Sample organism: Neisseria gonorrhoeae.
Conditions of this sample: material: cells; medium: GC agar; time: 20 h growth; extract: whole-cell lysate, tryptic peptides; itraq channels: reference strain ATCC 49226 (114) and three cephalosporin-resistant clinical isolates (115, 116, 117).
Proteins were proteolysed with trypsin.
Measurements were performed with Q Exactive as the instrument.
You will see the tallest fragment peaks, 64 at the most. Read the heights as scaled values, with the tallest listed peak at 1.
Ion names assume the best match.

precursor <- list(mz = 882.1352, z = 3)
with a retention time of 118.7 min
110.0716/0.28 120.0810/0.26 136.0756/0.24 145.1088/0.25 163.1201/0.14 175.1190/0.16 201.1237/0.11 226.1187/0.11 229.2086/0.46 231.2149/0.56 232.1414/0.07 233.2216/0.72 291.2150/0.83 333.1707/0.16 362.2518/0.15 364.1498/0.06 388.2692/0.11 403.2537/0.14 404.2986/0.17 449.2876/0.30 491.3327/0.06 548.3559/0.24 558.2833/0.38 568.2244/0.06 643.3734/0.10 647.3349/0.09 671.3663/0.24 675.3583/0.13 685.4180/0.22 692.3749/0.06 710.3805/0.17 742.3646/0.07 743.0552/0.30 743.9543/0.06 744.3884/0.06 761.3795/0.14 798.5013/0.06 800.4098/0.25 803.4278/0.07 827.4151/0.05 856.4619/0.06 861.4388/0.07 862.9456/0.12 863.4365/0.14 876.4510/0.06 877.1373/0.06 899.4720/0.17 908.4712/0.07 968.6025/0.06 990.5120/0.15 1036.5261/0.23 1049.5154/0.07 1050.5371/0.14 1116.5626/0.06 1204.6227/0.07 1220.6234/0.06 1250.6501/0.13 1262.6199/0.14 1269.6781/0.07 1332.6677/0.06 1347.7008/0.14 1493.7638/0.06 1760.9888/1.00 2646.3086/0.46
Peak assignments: 291.2150 = y1, 362.2518 = y2, 449.2876 = y3, 548.3559 = y4, 685.4180 = y5, 798.5013 = y6, 968.6025 = y8, 1269.6781 = y11, 333.1707 = b2, 558.2833 = b4, 671.3663 = b5, 800.4098 = b6, 899.4720 = b7, 1262.6199 = b10, 643.3734 = a5, 876.4510 = p-NH3+++, 364.1498 = int(TFD), 110.0716 = immonium H, 120.0810 = immonium F, 145.1088 = whole tag
ID: [+144.1021]-GMPQIEVTFDIDAN[+0.9840]GILHVSAK[+144.1021] [very likely]
Modified residues: an iTRAQ 4-plex tag on the N-terminus, deamidation on N14 and an iTRAQ 4-plex tag on K22
Calculated monoisotopic mass: 2643.3822 Da
Bonds covered: 14 of 21
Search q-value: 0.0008
Protein's organism: Neisseria gonorrhoeae
Measured neutral mass: 2643.384 Da
Order taken from the database: G1-M2, P3-Q4, T8-D10, D12-N14, G15-I16